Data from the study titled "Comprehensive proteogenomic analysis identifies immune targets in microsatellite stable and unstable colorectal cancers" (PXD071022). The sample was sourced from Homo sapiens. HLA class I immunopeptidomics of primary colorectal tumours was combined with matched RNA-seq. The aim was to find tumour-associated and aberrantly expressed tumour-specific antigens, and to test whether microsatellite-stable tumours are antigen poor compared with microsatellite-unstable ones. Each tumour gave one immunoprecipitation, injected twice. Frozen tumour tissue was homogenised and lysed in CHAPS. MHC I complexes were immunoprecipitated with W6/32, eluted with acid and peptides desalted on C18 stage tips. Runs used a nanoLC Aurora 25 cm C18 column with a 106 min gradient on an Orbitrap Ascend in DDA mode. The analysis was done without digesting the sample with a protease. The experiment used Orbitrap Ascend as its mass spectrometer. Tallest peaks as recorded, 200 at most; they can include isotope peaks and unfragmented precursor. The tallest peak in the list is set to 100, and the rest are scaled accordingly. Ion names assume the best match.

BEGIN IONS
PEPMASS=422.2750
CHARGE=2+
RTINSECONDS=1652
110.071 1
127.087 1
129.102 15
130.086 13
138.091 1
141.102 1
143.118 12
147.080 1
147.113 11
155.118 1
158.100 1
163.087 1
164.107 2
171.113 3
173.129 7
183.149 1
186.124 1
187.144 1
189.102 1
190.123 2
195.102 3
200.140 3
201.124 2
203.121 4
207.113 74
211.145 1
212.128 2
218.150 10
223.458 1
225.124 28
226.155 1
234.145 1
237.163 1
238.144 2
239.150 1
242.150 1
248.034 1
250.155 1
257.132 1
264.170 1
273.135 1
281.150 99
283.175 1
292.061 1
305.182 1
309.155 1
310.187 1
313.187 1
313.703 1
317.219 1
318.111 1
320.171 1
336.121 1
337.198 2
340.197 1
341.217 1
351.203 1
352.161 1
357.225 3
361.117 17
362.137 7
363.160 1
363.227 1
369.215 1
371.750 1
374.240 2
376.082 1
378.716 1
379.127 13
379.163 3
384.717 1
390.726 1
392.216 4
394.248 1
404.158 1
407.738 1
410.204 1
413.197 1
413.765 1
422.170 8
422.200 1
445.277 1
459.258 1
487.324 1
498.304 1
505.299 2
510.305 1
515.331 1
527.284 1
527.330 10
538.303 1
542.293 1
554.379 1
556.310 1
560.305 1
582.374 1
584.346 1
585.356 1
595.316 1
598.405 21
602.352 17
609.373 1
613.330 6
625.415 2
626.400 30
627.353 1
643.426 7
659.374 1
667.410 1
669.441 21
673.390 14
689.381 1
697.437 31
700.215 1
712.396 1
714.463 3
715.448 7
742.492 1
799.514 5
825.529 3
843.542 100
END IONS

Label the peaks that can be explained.
m/z 147.113: y1 +K
m/z 218.150: y2 +A
m/z 317.219: y3 +V
m/z 374.240: y4 +G
m/z 487.324: y5 +I
m/z 643.426: y6 +R
m/z 742.492: y7 +V
m/z 371.750: y7^2
m/z 201.124: b2 +TV
m/z 357.225: b3 +R
m/z 527.330: b5 +IG
m/z 264.170: b5^2
m/z 626.400: b6 +V
m/z 313.703: b6^2
m/z 697.437: b7 +A
m/z 129.102: y1-H2O
m/z 130.086: y1-NH3
m/z 200.140: y2-H2O
m/z 340.197: b3-NH3
m/z 510.305: b5-NH3
m/z 609.373: b6-NH3
m/z 173.129: a2
m/z 598.405: a6
m/z 669.441: a7
m/z 413.765: precursor-NH3^2
m/z 843.542: precursor

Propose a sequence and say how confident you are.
{"TVRIGVAK": "almost certain, 99%"}
Probable co-eluting peptide: AVAPLSASK, 2+, precursor 422.25. Ions: b2 171.113, y2 234.145, b3 242.150, y3 305.182, y4 392.216, y5 505.299, y6 602.352, y7 673.390